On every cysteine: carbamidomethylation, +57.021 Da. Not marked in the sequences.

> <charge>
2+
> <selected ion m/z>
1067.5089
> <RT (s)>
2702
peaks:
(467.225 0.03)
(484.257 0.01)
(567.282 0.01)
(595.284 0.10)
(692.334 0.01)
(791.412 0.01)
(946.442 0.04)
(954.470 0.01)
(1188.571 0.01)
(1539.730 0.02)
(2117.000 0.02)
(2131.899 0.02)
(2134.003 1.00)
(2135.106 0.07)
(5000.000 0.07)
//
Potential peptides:
* THDLQPVYAYPQCDASIR: fairly high
PTMs: only the fixed ones; Mass error: +3.9 ppm; Observed mass: 2133.003 Da; Stretches of unproven order: T1-L4, A9-Y10, P11-R18
Peaks accounted for: 467.23: b4, 595.28: b5, 692.33: b6, 791.41: b7, 946.44: y8, 954.47: b8, 1188.57: b10, 1539.73: y13, 2134.00: precursor

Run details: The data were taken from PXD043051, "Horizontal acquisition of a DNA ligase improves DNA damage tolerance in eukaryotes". organism=Adineta vaga. Conditions of this sample: material: whole animal soluble protein extract. The protease here was trypsin. Mass spectrometer: timsTOF Pro.